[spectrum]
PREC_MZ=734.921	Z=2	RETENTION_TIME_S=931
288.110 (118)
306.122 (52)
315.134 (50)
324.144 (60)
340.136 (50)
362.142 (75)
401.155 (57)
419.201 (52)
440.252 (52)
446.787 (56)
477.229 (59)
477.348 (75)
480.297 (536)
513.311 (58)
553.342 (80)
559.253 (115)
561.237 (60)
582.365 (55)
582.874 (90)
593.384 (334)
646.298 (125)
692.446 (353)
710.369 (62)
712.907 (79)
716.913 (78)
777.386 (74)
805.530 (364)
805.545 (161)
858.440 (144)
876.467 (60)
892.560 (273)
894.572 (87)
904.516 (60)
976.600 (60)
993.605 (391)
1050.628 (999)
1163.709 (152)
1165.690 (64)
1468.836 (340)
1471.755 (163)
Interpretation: SSMLGTSLVLPVHK
Chance of being right: 0.99
Alternative assignments: none
Chemical formula: C65H113N17O19S | Calculated mass: 1467.8119 Da | Backbone bonds with an ion: 8 of 13 | Neutral mass: 1467.827 Da | Order not shown by the fragments: S1-M3, P11-K14
Peak assignments: 1050.628 y10, 480.297 y4, 993.605 y9, 805.530 y7, 692.446 y6, 1468.836 precursor, 593.384 y5, 892.560 y8, 1163.709 y11, 858.440 b9-H2O, 646.298 b7-H2O, 559.253 b6-H2O, 777.386 b8, 976.600 y9-NH3, 876.467 b9, 446.787 y8 2+, 582.365 y11 2+, 419.201 b4

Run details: Sample details: organism: Vibrio parahaemolyticus; strain: RIMD2210633. Proteins were digested with trypsin.